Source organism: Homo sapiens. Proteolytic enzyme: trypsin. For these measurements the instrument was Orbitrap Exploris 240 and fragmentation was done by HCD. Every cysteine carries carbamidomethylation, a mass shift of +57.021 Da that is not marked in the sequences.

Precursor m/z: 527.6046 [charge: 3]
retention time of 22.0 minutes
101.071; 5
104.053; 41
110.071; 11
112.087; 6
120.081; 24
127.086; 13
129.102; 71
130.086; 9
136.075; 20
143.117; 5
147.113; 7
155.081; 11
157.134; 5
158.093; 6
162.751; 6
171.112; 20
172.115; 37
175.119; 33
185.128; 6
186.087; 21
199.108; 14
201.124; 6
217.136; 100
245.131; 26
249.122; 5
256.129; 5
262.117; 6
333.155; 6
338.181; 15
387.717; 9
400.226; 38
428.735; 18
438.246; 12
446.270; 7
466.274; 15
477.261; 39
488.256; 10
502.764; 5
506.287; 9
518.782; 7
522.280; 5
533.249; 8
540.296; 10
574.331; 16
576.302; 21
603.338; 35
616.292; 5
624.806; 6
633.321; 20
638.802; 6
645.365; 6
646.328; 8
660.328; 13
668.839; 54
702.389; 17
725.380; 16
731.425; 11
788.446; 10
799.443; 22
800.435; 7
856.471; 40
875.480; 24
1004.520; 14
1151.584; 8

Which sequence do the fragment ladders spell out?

The precursor ion (m/z 527.6046, charge 3+) has a neutral mass of 1579.792 Da.

Starting from water plus a proton (19.018), the y series reads from the C-terminus:
y1 175.119: +156.101 = R
y2 338.181: +163.062 = Y
y3 466.274: +128.093 = K
y4 603.338: +137.064 = H
y5 731.425: +128.087 = K
y6 788.446: +57.021 = G
y7 875.480: +87.034 = S
y8 1004.520: +129.040 = E
y9 1151.584: +147.064 = F
MH+ exceeds the last y ion by 429.22, corresponding to residues left unassigned

The steps fix (429.22 Da)FESGKHKYR, where a mass stands for residues that they leave open.

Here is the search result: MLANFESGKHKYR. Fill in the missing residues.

MLAN accounts for the 429.22 gap (calc. 429.205).
The whole peptide comes to 1579.793 Da, against 1579.792 measured.

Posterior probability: 99%
Fragment ions: 104.053 immonium M | 110.071 immonium H | 112.087 immonium R-NH3 | 120.081 immonium F | 136.075 immonium Y | 157.134 LA-CO internal | 158.093 y1-NH3 | 175.119 y1 | 185.128 LA internal | 186.087 AN internal | 217.136 a2 | 245.131 b2 | 262.117 NF internal | 333.155 ANF internal | 338.181 y2 | 438.246 y7^2+ | 466.274 y3 | 502.764 y8^2+ | 576.302 y9^2+ | 603.338 y4 | 624.806 y10-NH3^2+ | 633.321 y10^2+ | 660.328 y11-NH3^2+ | 668.839 y11^2+ | 725.380 y12^2+ | 731.425 y5 | 788.446 y6 | 875.480 y7 | 1004.520 y8 | 1151.584 y9